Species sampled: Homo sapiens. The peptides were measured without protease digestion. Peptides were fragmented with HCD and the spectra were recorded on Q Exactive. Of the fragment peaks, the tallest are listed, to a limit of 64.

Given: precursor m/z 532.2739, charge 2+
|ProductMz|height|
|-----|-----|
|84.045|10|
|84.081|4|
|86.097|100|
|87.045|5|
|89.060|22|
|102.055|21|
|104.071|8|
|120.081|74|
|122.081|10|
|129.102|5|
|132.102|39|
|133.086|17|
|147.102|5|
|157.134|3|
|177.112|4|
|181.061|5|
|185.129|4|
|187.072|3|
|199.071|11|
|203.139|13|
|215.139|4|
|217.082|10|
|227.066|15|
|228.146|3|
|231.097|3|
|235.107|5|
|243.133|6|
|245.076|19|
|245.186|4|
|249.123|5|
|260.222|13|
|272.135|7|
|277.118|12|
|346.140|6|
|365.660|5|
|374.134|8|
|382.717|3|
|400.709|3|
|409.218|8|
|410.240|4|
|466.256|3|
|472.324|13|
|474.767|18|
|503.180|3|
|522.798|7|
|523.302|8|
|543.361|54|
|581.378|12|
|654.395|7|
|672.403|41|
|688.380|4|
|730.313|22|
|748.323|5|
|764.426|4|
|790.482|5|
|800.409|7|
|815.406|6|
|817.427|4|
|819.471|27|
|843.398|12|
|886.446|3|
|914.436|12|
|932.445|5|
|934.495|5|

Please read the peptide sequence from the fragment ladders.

The precursor m/z of 532.2739 at charge 2+ translates to a neutral mass of 1062.533 Da.

Stepping through the y ions from the C-terminus, beginning from water plus a proton (19.018):
y1 132.102: +113.084 = L/I
y2 203.139: +71.037 = A
y4 472.324: +269.185 = a gap that may be L/I + R (this step gives no order)
y5 543.361: +71.037 = A
y6 672.403: +129.042 = E
y7 819.471: +147.068 = F
y8 934.495: +115.024 = D
From the last y ion to the whole peptide (MH+): 129.05 = E

The b series goes from the N-terminus, and its starting value is a proton (1.007):
b2 245.076: +244.069 = a gap that may be D + E, or M(+15.99) + P (this step gives no order)
b ion 748.323: +503.247 = a gap, left open
b ion 932.445: +184.122 = a gap that may be A + L/I (this step gives no order)
From the final b ion to the whole peptide (MH+ minus water): 113.08 = L/I

Between the cleavages of b 748.323 and y 472.324, by the precursor mass: 156.10 = R
Between the cleavages of b 748.323 and y 203.139, by the precursor mass: 113.09 = L/I

Spectrum assigned to EDFEARIAL (calc. 1062.535 Da). The mass differences alone cannot distinguish L from I.

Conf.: very high
Ions assigned: 132.102 is y1, 203.139 is y2, 472.324 is y4, 543.361 is y5, 672.403 is y6, 819.471 is y7, 410.240 is y7^2, 934.495 is y8, 245.076 is b2, 748.323 is b6, 932.445 is b8, 185.129 is y2-H2O, 654.395 is y6-H2O, 227.066 is b2-H2O, 374.134 is b3-H2O, 503.180 is b4-H2O, 730.313 is b6-H2O, 365.660 is b6-H2O^2, 843.398 is b7-H2O, 914.436 is b8-H2O, 102.055 is a1, 217.082 is a2, 228.146 is int. AR, 249.123 is int. FE-CO, 277.118 is int. FE, 84.045 is imm. E-H2O, 86.097 is imm. L/I, 120.081 is imm. F